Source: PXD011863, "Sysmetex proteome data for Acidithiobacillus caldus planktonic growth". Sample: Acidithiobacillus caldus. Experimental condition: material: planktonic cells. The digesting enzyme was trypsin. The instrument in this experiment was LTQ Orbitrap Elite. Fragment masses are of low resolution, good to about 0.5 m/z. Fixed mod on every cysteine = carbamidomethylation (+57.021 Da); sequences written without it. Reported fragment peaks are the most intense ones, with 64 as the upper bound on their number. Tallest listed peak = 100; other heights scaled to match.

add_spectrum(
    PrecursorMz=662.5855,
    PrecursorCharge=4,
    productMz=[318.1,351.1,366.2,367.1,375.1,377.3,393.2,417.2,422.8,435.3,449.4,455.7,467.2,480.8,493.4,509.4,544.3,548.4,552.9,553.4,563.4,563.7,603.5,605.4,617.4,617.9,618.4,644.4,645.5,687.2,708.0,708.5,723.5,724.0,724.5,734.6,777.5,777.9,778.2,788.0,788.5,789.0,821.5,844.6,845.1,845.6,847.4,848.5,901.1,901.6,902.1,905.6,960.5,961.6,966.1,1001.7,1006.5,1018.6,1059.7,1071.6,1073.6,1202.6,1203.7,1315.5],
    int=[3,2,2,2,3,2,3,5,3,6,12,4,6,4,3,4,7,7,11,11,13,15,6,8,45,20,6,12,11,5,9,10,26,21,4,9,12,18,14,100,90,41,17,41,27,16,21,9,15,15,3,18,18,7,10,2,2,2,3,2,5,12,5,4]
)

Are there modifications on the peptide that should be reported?
No reportable modification.

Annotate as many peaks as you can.
844.6: y7
422.8: y7++
552.9: y9++ +ME
617.4: y10++ +E
723.5: y12++ +LV
788.0: y13++ +E
563.7: y14+++ +L
901.1: y15++ +L
644.4: y16+++ +E
777.9: y20+++
821.5: y21+++ +M
318.1: b3 +ADM
417.2: b4 +V
847.4: b8
960.5: b9 +L
1073.6: b10 +L
1202.6: b11 +E
1315.5: b12 +L
708.0: b13++ +V
848.5: b8 isotope
961.6: b9 isotope
1203.7: b11 isotope

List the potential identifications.
ADMVDDAELLELVEMEVRELLSK (prob. 99%)

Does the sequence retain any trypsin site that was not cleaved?
1, located after R18.

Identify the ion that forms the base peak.
That peak, m/z 788.0, is y13++: the last 13 residues (ELVEMEVRELLSK), charge 2+.